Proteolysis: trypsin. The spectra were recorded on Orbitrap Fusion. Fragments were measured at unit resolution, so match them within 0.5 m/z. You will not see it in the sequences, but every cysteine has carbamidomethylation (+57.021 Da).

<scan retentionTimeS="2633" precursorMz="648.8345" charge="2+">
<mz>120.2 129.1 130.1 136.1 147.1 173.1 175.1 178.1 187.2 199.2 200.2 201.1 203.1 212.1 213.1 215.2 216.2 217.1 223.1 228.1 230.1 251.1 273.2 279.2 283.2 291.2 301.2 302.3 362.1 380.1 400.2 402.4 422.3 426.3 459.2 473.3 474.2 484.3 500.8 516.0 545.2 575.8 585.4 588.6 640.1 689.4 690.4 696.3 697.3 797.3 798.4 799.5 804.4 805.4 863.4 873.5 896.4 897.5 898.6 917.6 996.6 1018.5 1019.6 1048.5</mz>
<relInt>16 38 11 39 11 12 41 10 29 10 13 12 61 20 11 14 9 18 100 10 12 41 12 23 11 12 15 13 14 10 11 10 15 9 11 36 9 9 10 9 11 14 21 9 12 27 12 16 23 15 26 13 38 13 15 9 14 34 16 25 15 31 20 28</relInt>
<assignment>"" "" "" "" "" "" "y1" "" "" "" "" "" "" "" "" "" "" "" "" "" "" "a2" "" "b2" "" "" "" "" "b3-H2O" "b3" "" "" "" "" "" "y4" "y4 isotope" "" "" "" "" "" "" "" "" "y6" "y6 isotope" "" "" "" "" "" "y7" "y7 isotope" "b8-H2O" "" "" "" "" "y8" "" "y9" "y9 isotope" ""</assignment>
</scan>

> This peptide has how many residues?
It contains 11 residues.

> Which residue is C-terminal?
Arginine, R.

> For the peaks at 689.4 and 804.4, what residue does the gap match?
Gap of 115.0 observed, consistent with residue mass 115.0 for aspartate (D).

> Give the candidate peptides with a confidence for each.
FMTLDTDGKIR - 99%

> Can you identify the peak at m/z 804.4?
m/z 804.4 is due to y7, that is, the last 7 residues (DTDGKIR), charge 1+.

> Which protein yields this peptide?
Phosphoglucomutase, alpha-D-glucose phosphate-specific (pgm, A0QUA6), residues 267 to 277.

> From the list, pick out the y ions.
y1, y4, y6, y7, y8 and y9.

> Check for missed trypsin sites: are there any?
No cut occurred after K9, so the count is 1.